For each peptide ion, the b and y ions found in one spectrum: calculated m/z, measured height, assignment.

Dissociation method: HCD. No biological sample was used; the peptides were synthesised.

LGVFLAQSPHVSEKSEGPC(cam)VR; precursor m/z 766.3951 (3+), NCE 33
> 171.113 | 2440 = b2
> 175.119 | 1636 = y1
> 270.181 | 5342 = b3
> 274.187 | 251 = y2
> 417.250 | 1771 = b4
> 466.735 | 193 = y8++
> 530.334 | 231 = b5
> 531.271 | 1285 = y4
> 574.772 | 459 = y10++
> 588.292 | 4705 = y5
> 601.371 | 169 = b6
> 624.306 | 762 = y11++
> 692.836 | 3987 = y12++
> 717.335 | 1031 = y6
> 741.362 | 9756 = y13++
> 784.878 | 3572 = y14++
> 804.367 | 3577 = y7
> 848.907 | 1780 = y15++
> 884.426 | 10000 = y16++
> 932.462 | 3687 = y8
> 940.968 | 5942 = y17++
> 1014.502 | 3738 = y18++
> 1061.504 | 1422 = y9
> 1092.547 | 791 = y20++
> 1148.536 | 9106 = y10
> 1247.605 | 3628 = y11
> 1384.664 | 1260 = y12
> 1481.717 | 2729 = y13
> 1568.749 | 1052 = y14

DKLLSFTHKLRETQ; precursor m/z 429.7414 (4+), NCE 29
> 147.076 | 2400 = y1
> 244.129 | 4209 = b2
> 248.124 | 397 = y2
> 279.168 | 560 = b5++
> 304.507 | 159 = y7+++
> 338.189 | 396 = y8+++
> 357.213 | 8022 = b3
> 387.212 | 788 = y9+++
> 387.727 | 759 = y6++
> 403.226 | 200 = b7++
> 416.223 | 961 = y10+++
> 453.917 | 327 = y11+++
> 456.257 | 6304 = y7++
> 470.297 | 4111 = b4
> 490.281 | 454 = b12+++
> 506.780 | 9595 = y8++
> 523.963 | 2246 = b13+++
> 533.268 | 915 = y4
> 535.803 | 233 = b9++
> 557.329 | 2230 = b5
> 580.315 | 6313 = y9++
> 623.831 | 10000 = y10++
> 646.352 | 2123 = y5
> 680.373 | 1140 = y11++
> 704.398 | 292 = b6
> 774.447 | 2263 = y6
> 911.506 | 461 = y7
> 1012.553 | 170 = y8

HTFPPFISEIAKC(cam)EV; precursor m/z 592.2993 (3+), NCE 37
> 118.086 | 1482 = y1
> 239.114 | 3884 = b2
> 242.121 | 2778 = b4++
> 290.648 | 1107 = b5++
> 386.182 | 8667 = b3
> 407.159 | 3086 = y3
> 483.235 | 6074 = b4
> 535.254 | 4395 = y4
> 606.292 | 3948 = y5
> 719.376 | 1183 = y6
> 727.356 | 10000 = b6
> 840.440 | 1123 = b7

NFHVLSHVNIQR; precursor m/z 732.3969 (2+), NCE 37
> 175.119 | 2214 = y1
> 399.178 | 9517 = b3
> 498.246 | 1084 = b4
> 530.305 | 1360 = y4
> 601.841 | 1289 = y10++
> 611.330 | 1064 = b5
> 629.373 | 1486 = y5
> 766.432 | 2795 = y6
> 853.464 | 6924 = y7
> 966.548 | 10000 = y8
> 1065.616 | 6196 = y9
> 1202.675 | 1366 = y10

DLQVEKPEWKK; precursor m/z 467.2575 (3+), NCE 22
> 147.113 | 227 = y1
> 229.118 | 2422 = b2
> 231.147 | 38 = y3++
> 275.208 | 42 = y2
> 344.195 | 222 = y5++
> 357.177 | 1006 = b3
> 408.242 | 481 = y6++
> 456.245 | 298 = b4
> 470.243 | 12 = b8++
> 472.764 | 1522 = y7++
> 522.298 | 6636 = y8++
> 585.288 | 99 = b5
> 586.327 | 10000 = y9++
> 590.330 | 20 = y4
> 627.330 | 21 = b10++
> 642.869 | 79 = y10++
> 687.382 | 467 = y5
> 815.477 | 96 = y6
> 944.520 | 112 = y7
> 1043.588 | 12 = y8

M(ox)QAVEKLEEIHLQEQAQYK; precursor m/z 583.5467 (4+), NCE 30
> 147.113 | 7207 = y1
> 276.101 | 2688 = b2
> 310.176 | 1991 = y2
> 347.138 | 1206 = b3
> 438.235 | 1331 = y3
> 446.207 | 1063 = b4
> 504.261 | 1144 = y8++
> 565.619 | 2081 = b14+++
> 572.791 | 1213 = y9++
> 586.312 | 2406 = y14+++
> 608.305 | 1570 = b15+++
> 629.327 | 5474 = y15+++
> 629.333 | 5474 = y10++
> 637.330 | 1725 = y5
> 662.349 | 5557 = y16+++
> 686.029 | 10000 = y17+++
> 693.854 | 2947 = y11++
> 719.374 | 1730 = b12++
> 728.715 | 1550 = y18+++
> 758.376 | 4580 = y12++
> 766.373 | 2734 = y6
> 814.918 | 3428 = y13++
> 894.432 | 3005 = y7
> 943.486 | 2593 = y15++
> 1007.516 | 1263 = y8

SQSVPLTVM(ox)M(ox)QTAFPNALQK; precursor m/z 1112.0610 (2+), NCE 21
> 147.113 | 363 = y1
> 216.098 | 1192 = b2
> 275.171 | 1197 = y2
> 303.130 | 1287 = b3
> 388.255 | 1009 = y3
> 402.198 | 2234 = b4
> 459.293 | 717 = y4
> 612.335 | 1256 = b6
> 670.388 | 10000 = y6
> 713.383 | 612 = b7
> 812.451 | 989 = b8
> 817.457 | 3252 = y7
> 888.494 | 1224 = y8
> 911.466 | 8076 = y16++
> 959.487 | 396 = b9
> 961.000 | 245 = y17++
> 989.541 | 1004 = y9
> 1106.522 | 545 = b10
> 1117.600 | 448 = y10
> 1234.581 | 347 = b11
> 1264.635 | 516 = y11
> 1335.628 | 298 = b12
> 1411.671 | 1503 = y12
> 1510.739 | 446 = y13
> 1553.734 | 1440 = b14
> 1611.787 | 732 = y14

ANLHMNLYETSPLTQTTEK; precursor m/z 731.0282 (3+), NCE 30
> 147.113 | 427 = y1
> 186.087 | 439 = b2
> 276.155 | 257 = y2
> 299.171 | 53 = b3
> 341.160 | 33 = b6++
> 377.203 | 595 = y3
> 397.703 | 222 = b7++
> 410.724 | 43 = y7++
> 436.230 | 1010 = b4
> 459.251 | 4319 = y8++
> 478.251 | 1290 = y4
> 502.767 | 698 = y9++
> 543.755 | 363 = b9++
> 567.271 | 1036 = b5
> 594.279 | 395 = b10++
> 606.309 | 1157 = y5
> 637.795 | 48 = b11++
> 681.314 | 1960 = b6
> 699.343 | 56 = y12++
> 707.357 | 4050 = y6
> 794.398 | 5586 = b7
> 820.441 | 1953 = y7
> 878.427 | 59 = y15++
> 917.494 | 10000 = y8
> 957.461 | 2245 = b8
> 958.465 | 1017 = b17++
> 1004.526 | 1876 = y9
> 1086.504 | 1686 = b9
> 1105.573 | 1421 = y10
> 1187.551 | 265 = b10
> 1234.616 | 520 = y11
> 1274.583 | 253 = b11

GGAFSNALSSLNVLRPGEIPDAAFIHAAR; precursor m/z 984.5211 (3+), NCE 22
> 175.119 | 1021 = y1
> 186.087 | 1298 = b3
> 333.156 | 1713 = b4
> 420.188 | 2546 = b5
> 428.743 | 812 = y8++
> 454.252 | 1337 = y4
> 534.231 | 1016 = b6
> 534.783 | 4285 = y10++
> 591.325 | 406 = y11++
> 605.268 | 3760 = b7
> 714.405 | 859 = y6
> 718.352 | 3567 = b8
> 732.883 | 4092 = y14++
> 744.402 | 7227 = b15++
> 785.442 | 802 = y7
> 805.384 | 2411 = b9
> 810.934 | 8311 = y15++
> 821.439 | 556 = b17++
> 856.479 | 1130 = y8
> 867.476 | 4521 = y16++
> 885.960 | 1581 = b18++
> 917.010 | 1556 = y17++
> 942.502 | 3918 = b19++
> 971.506 | 840 = y9
> 974.032 | 3909 = y18++
> 1005.500 | 1234 = b11
> 1030.574 | 2600 = y19++
> 1068.558 | 6270 = y10
> 1074.090 | 4634 = y20++
> 1117.606 | 10000 = y21++
> 1119.579 | 1106 = b23++
> 1174.148 | 6724 = y22++
> 1181.643 | 978 = y11
> 1209.666 | 5244 = y23++
> 1218.611 | 1456 = b13
> 1266.688 | 2742 = y24++
> 1310.204 | 2529 = y25++
> 1310.685 | 7939 = y12
> 1331.695 | 1666 = b14
> 1464.759 | 4521 = y14
> 1487.797 | 1537 = b15

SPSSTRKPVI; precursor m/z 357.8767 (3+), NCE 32
> 132.102 | 5273 = y1
> 185.092 | 3850 = b2
> 231.170 | 615 = y2
> 272.124 | 254 = b3
> 306.713 | 74 = y5++
> 328.223 | 1073 = y3
> 357.237 | 378 = y6++
> 400.753 | 1487 = y7++
> 444.269 | 10000 = y8++
> 456.318 | 441 = y4
> 492.795 | 2424 = y9++
> 612.419 | 477 = y5
> 616.305 | 61 = b6
> 713.467 | 1328 = y6
> 744.400 | 289 = b7
> 800.499 | 3079 = y7
> 887.531 | 6362 = y8

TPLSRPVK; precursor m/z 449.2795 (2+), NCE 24
> 147.113 | 687 = y1
> 199.108 | 1265 = b2
> 246.181 | 23 = y2
> 312.192 | 506 = b3
> 326.692 | 29 = b6++
> 343.234 | 400 = y3
> 350.229 | 1186 = y6++
> 376.227 | 342 = b7++
> 398.756 | 10000 = y7++
> 499.335 | 273 = y4
> 555.325 | 407 = b5
> 586.367 | 2183 = y5
> 699.451 | 3235 = y6
> 751.446 | 812 = b7
> 796.504 | 638 = y7

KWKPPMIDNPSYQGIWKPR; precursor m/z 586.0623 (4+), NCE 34
> 158.094 | 292 = b2++
> 175.119 | 2881 = y1
> 272.172 | 1318 = y2
> 293.677 | 325 = y4++
> 315.182 | 548 = b2
> 319.195 | 208 = b5++
> 400.267 | 623 = y3
> 411.224 | 677 = y10+++
> 442.759 | 276 = y7++
> 498.770 | 374 = b8++
> 524.290 | 290 = y8++
> 548.273 | 276 = b14+++
> 555.792 | 313 = b9++
> 567.806 | 447 = y9++
> 586.346 | 10000 = y4
> 616.333 | 1949 = y10++
> 633.658 | 399 = y16+++
> 647.834 | 288 = b11++
> 673.354 | 1169 = y11++
> 738.382 | 296 = y18+++
> 756.452 | 1639 = y6
> 787.410 | 330 = y13++
> 793.395 | 1030 = b13++
> 821.906 | 4502 = b14++
> 884.510 | 609 = y7
> 949.983 | 340 = y16++
> 1047.573 | 311 = y8
> 1134.605 | 347 = y9